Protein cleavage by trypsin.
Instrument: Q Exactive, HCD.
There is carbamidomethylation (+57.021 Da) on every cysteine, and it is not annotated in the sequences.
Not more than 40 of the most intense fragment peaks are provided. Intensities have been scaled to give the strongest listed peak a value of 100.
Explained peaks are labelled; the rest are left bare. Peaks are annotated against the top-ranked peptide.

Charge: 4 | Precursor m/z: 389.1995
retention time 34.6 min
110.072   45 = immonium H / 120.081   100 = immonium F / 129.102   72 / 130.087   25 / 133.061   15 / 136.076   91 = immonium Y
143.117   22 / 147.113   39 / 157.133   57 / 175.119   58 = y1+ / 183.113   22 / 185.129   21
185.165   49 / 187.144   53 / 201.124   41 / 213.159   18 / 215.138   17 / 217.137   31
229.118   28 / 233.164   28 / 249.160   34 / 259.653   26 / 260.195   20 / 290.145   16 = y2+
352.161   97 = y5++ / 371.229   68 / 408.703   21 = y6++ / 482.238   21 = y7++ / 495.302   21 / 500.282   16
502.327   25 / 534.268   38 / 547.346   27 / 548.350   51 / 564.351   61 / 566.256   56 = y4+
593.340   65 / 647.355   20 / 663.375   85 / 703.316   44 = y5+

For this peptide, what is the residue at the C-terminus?
It is arginine (R).

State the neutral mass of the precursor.
In daltons, 1552.769, from (m/z − 1.00728) × 4.

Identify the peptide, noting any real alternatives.
IKDYAFIHFEDR (0.99)

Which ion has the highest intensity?
That peak, m/z 120.081, is immonium F: the immonium ion of phenylalanine.

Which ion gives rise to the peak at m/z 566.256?
mz=566.256; ion=y4+; description=the last 4 residues (FEDR), charge 1+

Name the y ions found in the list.
y1, y2, y4, y5, y6 and y7.

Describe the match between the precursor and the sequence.
Calculated m/z 389.1991 implies an error of +0.9 ppm.